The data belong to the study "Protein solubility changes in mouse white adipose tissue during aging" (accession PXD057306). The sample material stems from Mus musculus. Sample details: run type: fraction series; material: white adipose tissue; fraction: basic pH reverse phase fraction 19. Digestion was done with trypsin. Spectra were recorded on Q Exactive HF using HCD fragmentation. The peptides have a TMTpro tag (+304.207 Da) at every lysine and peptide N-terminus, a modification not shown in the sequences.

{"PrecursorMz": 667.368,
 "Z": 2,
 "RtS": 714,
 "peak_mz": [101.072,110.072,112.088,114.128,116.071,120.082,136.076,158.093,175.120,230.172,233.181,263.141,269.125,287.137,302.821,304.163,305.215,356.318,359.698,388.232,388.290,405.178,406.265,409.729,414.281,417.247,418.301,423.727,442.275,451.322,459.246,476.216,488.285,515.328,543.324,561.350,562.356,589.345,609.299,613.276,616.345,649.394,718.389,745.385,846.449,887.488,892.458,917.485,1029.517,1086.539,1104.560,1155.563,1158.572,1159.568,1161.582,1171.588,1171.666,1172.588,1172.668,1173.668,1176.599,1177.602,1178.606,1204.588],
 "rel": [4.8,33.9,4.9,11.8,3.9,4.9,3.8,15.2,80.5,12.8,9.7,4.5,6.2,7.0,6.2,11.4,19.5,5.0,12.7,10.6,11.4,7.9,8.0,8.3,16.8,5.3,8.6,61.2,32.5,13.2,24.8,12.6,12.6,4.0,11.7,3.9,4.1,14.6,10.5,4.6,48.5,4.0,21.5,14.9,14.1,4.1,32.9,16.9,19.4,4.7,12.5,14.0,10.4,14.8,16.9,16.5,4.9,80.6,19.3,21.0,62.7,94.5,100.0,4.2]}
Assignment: HFEQAIER - very high
PTMs: only the fixed ones; Formula: C53[13C]7H93N15[15N]2O17; Theoretical neutral mass: 1332.7111 Da; Intensity explained: 44%; Backbone bonds with an ion: 7 of 7; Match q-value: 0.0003; Measured neutral mass: 1332.721 Da
Identified fragments:
175.12	y1 +R
304.16	y2 +E
417.25	y3 +I
488.29	y4 +A
616.35	y5 +Q
745.39	y6 +E
892.46	y7 +F
442.28	b1 +H
589.35	b2 +F
718.39	b3 +E
846.45	b4 +Q
423.73	b4²⁺
917.49	b5 +A
459.25	b5²⁺
158.09	y1-NH3
287.14	y2-NH3
414.28	a1
561.35	a2
405.18	int(FEQ)
476.22	int(FEQA)
101.07	imm(Q)
110.07	imm(H)
112.09	imm(R-NH3)
120.08	imm(F)
305.22	intact tag